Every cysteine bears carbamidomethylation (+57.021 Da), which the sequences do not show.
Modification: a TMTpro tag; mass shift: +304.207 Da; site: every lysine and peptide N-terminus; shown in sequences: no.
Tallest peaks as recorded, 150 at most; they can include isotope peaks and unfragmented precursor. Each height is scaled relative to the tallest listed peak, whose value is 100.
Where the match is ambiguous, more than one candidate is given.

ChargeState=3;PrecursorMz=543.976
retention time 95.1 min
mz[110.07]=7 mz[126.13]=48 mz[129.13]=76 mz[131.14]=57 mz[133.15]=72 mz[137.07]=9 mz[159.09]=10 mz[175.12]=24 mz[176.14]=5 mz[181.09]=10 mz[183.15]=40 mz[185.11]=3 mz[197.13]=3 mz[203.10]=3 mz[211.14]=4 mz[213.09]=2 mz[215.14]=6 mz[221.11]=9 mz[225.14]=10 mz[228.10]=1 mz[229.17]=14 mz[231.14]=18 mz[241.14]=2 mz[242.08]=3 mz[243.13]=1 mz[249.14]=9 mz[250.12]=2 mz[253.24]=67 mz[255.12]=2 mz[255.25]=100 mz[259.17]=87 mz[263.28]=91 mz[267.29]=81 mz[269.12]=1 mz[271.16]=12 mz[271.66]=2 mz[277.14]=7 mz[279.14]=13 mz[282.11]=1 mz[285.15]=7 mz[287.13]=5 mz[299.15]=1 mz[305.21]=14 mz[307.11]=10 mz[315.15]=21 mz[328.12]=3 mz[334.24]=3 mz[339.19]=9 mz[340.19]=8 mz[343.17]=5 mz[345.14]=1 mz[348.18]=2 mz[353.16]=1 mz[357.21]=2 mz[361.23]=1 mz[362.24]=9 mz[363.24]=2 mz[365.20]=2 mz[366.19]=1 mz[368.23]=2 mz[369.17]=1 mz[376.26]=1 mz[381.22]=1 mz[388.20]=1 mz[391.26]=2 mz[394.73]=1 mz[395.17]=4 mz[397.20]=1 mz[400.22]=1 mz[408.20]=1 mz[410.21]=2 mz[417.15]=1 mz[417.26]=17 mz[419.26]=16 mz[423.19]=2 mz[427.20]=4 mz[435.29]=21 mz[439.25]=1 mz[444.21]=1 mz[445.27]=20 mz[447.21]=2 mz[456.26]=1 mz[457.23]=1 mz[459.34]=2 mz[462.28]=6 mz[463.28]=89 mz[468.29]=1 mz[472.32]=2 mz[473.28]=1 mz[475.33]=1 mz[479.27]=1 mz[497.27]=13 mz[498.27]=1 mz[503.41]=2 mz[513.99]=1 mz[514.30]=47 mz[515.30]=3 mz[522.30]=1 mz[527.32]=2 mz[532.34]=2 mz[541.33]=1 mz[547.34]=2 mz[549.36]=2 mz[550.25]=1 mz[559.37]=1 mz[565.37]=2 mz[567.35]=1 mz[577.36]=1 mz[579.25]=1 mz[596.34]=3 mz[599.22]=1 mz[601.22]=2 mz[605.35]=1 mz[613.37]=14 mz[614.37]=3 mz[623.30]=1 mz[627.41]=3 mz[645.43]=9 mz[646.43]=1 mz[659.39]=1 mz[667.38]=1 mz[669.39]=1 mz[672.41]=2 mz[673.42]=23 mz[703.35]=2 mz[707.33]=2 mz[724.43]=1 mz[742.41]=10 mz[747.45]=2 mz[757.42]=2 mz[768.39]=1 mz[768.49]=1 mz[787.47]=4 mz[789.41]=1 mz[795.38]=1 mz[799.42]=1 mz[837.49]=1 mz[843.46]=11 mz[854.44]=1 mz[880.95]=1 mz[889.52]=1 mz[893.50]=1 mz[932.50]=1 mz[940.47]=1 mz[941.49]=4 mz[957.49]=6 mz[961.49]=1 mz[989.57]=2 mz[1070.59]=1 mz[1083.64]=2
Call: GTPLNTEVPLER - high
Modified residues: only the fixed ones
Chemical formula: C65[13C]7H121N17[15N]2O23
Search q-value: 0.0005
Protein match: Pyruvate carboxylase (Pc, A0A8C2LM04)
Location: 820-831
Organism: Cricetulus griseus
Precursor neutral mass: 1628.906 Da
Matched peaks: y1 +R (175.12), y4 +PLE (514.30), y5 +V (613.37), y6 +E (742.41), y7 +T (843.46), y8 +N (957.49), y9 +L (1070.59), b1 +G (362.24), b2 +T (463.28), b4 +PL (673.42), y2-NH3 (287.13), y3-NH3 (400.22), y4-NH3 (497.27), y4-NH3^2 (249.14), y5-NH3 (596.34), y8-NH3 (940.47), b2-H2O (445.27), a1 (334.24), a2 (435.29), a3 (532.34), a4 (645.43), int(NTE) (345.14), int(EVPL) (439.25), int(NTEV) (444.21), intact tag (305.21), reporter ion (126.13), reporter ion (129.13), reporter ion (131.14), reporter ion (133.15), y4-NH3 isotope (498.27), y4 isotope (515.30), y5 isotope (614.37), a4 isotope (646.43)

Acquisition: This sample is of Cricetulus griseus origin. Sample conditions: run type: fraction series; strain: CHO-K1 GS; material: cells; extract: tryptic peptides, high pH reversed-phase fraction; fraction: fraction 2. Digestion: trypsin. The mass spectrometer used for acquisition was timsTOF Pro.